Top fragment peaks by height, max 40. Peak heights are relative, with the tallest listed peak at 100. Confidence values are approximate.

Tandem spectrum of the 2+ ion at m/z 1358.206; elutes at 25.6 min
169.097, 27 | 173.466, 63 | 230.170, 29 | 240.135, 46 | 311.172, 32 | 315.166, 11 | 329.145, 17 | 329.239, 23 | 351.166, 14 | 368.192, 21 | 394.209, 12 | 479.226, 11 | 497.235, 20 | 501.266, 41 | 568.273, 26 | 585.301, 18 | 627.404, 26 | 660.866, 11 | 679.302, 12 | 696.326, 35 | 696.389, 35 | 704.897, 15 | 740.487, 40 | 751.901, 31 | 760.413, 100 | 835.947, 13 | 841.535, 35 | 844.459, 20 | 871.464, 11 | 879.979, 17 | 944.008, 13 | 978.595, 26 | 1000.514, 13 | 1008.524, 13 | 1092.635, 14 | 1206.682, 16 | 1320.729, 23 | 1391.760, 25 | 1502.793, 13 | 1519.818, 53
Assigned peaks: y6 (501.27) | b1 +[+229.1629]-V (329.24) | b4 +LNA (627.40) | b5 +L (740.49) | b6 +T (841.54) | b7 +H (978.60) | b8 +N (1092.64) | b9 +N (1206.68) | b10 +N (1320.73) | b11 +A (1391.76) | b12 +Q (1519.82) | b12++ (760.41) | b14++ +PA (844.46) | b15++ +A (879.98) | b16++ +Q (944.01) | b17++ +E (1008.52) | y4-H2O (315.17) | b12-NH3 (1502.79) | b12-NH3++ (751.90) | b14-NH3++ (835.95) | b15-NH3++ (871.46) | internal-PA (169.10) | internal-PAA (240.14) | internal-PAAA (311.17) | internal-AQE (329.15) | internal-AQPA (368.19) | internal-PAAQE (497.24) | internal-PAAQEA (568.27) | intact tag (230.17)
Rank 1: [+229.1629]-VLNALTHNNNAQPAAQEAQPAAATA (confidence 0.99)
Modified residues: a TMT 6/10/11-plex tag on the N-terminus | Chemical formula: C112[13C]4H188N35[15N]O39 | Monoisotopic mass: 2714.3939 Da | Neutral mass: 2714.397 Da | Order not fixed by the main ion series: L2-A4, P13-A14, A18-Q19, P20-A25

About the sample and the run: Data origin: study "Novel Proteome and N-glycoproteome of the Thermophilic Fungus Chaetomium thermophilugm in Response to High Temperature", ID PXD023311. The sample originates from Thermochaetoides thermophila. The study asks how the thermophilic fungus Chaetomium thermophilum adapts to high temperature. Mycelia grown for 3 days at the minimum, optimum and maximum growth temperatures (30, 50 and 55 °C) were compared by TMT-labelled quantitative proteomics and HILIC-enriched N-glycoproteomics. Proteins were subjected to digestion with trypsin. Measured on Q Exactive Plus (HCD).